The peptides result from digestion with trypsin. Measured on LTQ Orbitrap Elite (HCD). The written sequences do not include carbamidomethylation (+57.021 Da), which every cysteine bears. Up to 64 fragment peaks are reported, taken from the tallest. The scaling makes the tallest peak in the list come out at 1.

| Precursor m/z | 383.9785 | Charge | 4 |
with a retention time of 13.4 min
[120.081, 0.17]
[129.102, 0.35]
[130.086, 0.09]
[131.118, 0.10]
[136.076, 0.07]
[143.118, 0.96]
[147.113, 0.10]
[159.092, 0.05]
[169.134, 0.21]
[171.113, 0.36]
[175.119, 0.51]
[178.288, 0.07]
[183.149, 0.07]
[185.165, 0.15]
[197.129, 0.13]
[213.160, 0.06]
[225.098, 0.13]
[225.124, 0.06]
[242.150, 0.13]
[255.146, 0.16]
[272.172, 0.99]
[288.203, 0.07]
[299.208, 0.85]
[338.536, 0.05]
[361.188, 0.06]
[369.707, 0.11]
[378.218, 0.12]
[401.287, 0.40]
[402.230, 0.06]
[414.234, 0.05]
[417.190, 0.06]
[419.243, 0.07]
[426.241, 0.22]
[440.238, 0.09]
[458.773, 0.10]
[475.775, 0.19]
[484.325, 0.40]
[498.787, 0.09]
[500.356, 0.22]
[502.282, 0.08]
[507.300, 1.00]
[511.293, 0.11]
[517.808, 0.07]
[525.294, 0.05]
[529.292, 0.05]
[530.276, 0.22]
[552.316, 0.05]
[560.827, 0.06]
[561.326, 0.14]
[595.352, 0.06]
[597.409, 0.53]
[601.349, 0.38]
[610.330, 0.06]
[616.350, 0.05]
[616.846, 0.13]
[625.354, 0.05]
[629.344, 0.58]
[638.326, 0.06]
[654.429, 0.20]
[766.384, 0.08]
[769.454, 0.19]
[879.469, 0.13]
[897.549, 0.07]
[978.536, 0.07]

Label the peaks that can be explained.
- y1+ +R, 175.119
- y2+ +P, 272.172
- y4+ +VL, 484.325
- y5+ +I, 597.409
- y5++, 299.208
- y6+ +G, 654.429
- y7+ +N[Deamidated], 769.454
- y8+ +K, 897.549
- y9++ +H, 517.808
- y10++ +S, 561.326
- y11++ +Q, 625.354
- b2+ +AV, 171.113
- b8+, 879.469
- b8++, 440.238
- b10++ +GI, 525.294
- y2-NH3+, 255.146
- y10-H2O++, 552.316
- y11-H2O++, 616.350
- y11-NH3++, 616.846
- a2+, 143.118
- int(VL-CO), 185.165
- int(VL), 213.160
- int(SH), 225.098
- int(LQ), 242.150
- int(KN[Deamidated]GI), 414.234

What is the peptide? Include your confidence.
AVLQSHKN[Deamidated]GIVLPR [confident, 99%]

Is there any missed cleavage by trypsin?
1 altogether: after K7.

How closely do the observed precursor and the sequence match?
Theoretical m/z = 383.9781, thus error = +0.9 ppm.

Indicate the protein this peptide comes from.
Tudor domain-containing protein 7 (Tdrd7, Q8K1H1), residues 13 to 26.

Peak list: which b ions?
b2, b8 and b10.